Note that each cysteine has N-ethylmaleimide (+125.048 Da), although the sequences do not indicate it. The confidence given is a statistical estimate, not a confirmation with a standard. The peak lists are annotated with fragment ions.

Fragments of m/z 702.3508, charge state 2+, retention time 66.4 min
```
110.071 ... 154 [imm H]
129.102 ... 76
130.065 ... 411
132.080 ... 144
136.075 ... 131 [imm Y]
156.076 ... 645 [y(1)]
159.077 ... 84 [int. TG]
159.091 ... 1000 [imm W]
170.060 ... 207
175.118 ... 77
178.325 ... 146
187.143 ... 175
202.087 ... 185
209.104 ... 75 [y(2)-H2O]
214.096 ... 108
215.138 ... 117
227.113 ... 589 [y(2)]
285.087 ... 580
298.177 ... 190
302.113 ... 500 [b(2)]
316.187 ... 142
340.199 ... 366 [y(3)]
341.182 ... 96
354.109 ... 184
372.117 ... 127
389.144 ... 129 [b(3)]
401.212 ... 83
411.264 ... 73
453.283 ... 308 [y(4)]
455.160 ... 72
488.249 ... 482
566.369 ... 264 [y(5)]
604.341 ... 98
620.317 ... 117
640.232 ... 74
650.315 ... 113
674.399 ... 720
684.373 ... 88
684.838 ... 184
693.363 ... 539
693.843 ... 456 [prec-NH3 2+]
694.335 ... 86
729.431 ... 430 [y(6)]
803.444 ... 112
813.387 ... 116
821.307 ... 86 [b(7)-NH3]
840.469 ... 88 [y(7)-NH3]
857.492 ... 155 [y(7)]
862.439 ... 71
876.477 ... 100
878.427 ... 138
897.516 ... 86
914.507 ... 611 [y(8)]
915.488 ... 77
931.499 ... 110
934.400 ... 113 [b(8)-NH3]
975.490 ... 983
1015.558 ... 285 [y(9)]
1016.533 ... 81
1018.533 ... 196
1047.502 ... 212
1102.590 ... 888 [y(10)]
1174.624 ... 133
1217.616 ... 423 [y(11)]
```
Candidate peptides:
1. WDSTGQYILIAH 0.99
Modified residues: none | Chemical formula: C65H94N16O19 | Theoretical neutral mass: 1402.6881 Da | Precursor error: -0.8 ppm | Cleavages seen: 11 of 11 | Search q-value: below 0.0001 | Measured neutral mass: 1402.687 Da | Specificity: one end was not made by the enzyme

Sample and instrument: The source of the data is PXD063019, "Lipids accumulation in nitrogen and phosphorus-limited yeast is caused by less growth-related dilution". The study's record names Yarrowia lipolytica and Rhodotorula toruloides. Sample conditions: strain: IFO0880; material: cells; method: label-free data-dependent acquisition, Orbitrap Fusion Lumos. The sample was digested using trypsin. Ion dissociation was performed by HCD.